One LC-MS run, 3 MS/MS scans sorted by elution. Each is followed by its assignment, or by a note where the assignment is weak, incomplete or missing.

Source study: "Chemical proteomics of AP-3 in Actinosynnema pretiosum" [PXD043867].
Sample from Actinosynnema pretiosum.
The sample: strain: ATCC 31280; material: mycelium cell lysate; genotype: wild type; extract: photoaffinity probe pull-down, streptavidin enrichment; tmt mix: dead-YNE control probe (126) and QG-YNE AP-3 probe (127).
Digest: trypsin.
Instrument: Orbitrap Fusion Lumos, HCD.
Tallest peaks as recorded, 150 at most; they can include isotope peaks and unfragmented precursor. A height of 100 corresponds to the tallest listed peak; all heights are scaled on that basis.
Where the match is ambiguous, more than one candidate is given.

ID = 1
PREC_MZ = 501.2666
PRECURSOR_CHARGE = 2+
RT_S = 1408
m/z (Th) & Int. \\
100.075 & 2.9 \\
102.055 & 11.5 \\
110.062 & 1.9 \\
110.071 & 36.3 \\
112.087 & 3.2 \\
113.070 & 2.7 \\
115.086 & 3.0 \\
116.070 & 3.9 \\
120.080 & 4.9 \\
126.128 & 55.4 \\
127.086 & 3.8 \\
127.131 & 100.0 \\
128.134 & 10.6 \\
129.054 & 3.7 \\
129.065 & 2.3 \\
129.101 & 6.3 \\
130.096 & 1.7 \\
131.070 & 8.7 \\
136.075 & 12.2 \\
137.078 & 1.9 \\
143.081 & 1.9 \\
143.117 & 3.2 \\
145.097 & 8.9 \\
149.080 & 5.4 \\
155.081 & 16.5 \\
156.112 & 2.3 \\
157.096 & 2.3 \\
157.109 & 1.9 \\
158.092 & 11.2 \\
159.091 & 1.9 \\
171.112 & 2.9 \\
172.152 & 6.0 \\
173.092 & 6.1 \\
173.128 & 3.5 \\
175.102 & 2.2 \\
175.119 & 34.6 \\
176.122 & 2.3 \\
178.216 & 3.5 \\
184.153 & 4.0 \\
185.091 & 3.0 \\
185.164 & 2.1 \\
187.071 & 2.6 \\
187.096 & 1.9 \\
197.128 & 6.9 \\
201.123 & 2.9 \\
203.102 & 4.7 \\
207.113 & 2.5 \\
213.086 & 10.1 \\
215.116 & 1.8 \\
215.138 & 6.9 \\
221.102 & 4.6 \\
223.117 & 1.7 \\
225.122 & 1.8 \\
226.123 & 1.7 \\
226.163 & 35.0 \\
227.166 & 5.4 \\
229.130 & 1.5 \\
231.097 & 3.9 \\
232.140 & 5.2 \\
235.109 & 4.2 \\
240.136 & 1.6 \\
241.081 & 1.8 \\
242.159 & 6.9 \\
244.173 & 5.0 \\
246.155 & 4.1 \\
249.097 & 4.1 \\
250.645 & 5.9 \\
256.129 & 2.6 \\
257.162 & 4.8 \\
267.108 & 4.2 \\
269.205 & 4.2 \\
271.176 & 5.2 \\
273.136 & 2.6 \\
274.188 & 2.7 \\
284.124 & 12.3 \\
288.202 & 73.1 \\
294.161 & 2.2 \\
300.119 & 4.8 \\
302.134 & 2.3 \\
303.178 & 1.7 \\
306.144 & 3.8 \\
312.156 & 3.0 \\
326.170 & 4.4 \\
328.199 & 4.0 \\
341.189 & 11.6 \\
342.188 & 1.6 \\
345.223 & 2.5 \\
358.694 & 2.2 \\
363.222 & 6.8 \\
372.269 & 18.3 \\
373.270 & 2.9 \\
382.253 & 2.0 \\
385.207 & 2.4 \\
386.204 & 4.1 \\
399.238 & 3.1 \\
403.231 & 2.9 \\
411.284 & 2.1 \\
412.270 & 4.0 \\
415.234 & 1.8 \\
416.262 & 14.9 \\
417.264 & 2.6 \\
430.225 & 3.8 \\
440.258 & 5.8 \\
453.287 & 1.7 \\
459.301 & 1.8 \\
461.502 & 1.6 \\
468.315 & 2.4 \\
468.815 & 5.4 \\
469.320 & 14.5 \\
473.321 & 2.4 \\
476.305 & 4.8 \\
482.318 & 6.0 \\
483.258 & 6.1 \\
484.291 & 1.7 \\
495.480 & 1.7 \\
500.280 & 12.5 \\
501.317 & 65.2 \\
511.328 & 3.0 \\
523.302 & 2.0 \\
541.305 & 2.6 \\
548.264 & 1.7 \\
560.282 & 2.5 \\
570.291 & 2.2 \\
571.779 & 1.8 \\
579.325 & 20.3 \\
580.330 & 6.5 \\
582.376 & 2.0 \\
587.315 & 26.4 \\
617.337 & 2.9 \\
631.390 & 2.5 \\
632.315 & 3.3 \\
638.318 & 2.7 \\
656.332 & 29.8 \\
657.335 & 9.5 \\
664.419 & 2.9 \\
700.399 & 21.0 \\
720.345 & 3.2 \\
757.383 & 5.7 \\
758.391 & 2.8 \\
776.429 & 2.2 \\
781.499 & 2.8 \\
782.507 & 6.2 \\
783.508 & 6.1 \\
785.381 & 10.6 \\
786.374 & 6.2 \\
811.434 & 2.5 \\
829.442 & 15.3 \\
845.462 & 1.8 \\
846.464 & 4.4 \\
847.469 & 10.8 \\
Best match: ATEISPDLR, secure, 98%
Chemical formula: C42H72N12O16
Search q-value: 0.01
Protein's organism: Actinosynnema pretiosum
Order not shown by the fragments: A1-T2
Labelled peaks: 175.12 (y1); 288.20 (y2); 403.23 (y3); 250.65 (y4²⁺); 587.32 (y5); 294.16 (y5²⁺); 700.40 (y6); 829.44 (y7); 173.09 (b2); 302.13 (b3); 157.11 (y1-H2O); 158.09 (y1-NH3); 271.18 (y2-NH3); 386.20 (y3-NH3); 483.26 (y4-NH3); 570.29 (y5-NH3); 342.19 (y6-NH3²⁺); 811.43 (y7-H2O); 155.08 (b2-H2O); 284.12 (b3-H2O); 145.10 (a2); 300.12 (internal-SPD); 326.17 (internal-PDL); 102.06 (immonium E); 112.09 (immonium R-NH3); 176.12 (y1 isotope)

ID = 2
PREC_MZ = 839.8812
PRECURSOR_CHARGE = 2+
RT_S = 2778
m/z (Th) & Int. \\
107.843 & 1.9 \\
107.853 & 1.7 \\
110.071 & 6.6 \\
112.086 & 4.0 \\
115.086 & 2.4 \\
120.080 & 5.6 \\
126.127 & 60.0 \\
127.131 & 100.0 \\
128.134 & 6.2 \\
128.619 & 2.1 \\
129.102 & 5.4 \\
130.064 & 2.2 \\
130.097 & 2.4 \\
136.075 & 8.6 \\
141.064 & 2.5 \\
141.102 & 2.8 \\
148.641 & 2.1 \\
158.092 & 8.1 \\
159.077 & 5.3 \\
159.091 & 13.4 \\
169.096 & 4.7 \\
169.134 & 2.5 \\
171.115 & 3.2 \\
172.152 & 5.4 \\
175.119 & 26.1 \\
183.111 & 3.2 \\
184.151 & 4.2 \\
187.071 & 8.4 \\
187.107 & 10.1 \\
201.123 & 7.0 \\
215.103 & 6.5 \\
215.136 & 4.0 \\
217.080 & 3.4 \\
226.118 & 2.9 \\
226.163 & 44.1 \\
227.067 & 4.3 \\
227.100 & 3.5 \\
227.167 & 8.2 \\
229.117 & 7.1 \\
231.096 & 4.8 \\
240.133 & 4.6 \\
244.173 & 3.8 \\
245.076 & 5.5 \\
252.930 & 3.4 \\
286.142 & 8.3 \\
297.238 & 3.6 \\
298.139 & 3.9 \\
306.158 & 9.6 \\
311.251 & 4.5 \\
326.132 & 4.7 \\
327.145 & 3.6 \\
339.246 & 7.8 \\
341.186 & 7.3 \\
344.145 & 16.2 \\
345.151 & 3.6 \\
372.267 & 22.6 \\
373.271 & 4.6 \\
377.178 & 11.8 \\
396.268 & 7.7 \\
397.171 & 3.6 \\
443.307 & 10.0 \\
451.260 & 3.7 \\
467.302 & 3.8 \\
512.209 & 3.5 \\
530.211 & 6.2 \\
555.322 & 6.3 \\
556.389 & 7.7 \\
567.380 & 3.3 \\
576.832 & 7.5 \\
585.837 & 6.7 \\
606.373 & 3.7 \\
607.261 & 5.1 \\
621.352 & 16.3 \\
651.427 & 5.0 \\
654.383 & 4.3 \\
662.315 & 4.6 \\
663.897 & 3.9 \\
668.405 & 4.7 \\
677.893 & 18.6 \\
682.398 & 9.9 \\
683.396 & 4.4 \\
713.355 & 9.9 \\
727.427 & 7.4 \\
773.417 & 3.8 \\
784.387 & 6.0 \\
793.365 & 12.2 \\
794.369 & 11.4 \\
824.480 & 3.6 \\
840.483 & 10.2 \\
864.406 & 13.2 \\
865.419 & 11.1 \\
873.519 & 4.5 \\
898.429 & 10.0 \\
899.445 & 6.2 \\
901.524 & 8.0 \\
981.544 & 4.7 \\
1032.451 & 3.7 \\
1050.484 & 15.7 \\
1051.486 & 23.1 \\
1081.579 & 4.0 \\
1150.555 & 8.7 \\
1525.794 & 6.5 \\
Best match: ADVEDVWASVTESDR, probable, 95%
Chemical formula: C70H107N19O29
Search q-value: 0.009
Protein's organism: Actinosynnema pretiosum
Order not shown by the fragments: A1-D2, E4-D5, S9-V10, T11-E12, S13-D14
Labelled peaks: 175.12 (y1); 377.18 (y3); 607.26 (y5); 793.37 (y7); 864.41 (y8); 1050.48 (y9); 187.07 (b2); 286.14 (b3); 530.21 (b5); 158.09 (y1-NH3); 397.17 (b4-H2O); 159.08 (a2); 112.09 (immonium R-NH3); 159.09 (immonium W); 794.37 (y7 isotope)

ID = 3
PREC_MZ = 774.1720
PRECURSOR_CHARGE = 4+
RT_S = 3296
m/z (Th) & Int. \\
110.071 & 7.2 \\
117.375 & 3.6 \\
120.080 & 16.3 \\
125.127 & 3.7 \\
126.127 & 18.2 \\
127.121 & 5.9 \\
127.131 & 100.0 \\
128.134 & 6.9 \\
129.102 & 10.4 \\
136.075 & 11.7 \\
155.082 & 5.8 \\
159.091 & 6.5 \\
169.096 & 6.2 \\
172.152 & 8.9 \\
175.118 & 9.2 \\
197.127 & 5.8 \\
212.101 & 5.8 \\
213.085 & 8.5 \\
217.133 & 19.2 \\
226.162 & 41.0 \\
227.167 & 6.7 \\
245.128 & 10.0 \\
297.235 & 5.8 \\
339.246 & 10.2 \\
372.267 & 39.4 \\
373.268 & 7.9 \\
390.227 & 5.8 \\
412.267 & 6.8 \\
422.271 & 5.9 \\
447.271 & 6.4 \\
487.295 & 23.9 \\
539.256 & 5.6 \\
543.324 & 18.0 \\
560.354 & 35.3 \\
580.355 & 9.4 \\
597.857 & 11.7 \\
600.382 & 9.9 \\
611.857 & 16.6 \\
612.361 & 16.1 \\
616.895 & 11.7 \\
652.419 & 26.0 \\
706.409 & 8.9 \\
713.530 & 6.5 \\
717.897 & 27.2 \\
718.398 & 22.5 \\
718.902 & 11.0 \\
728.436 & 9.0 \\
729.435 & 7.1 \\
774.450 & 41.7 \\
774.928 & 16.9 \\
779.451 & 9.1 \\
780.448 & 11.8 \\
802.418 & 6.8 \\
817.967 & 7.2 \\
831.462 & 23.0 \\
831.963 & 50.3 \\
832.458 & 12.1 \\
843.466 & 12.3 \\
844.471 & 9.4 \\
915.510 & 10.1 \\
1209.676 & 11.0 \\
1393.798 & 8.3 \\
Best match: none found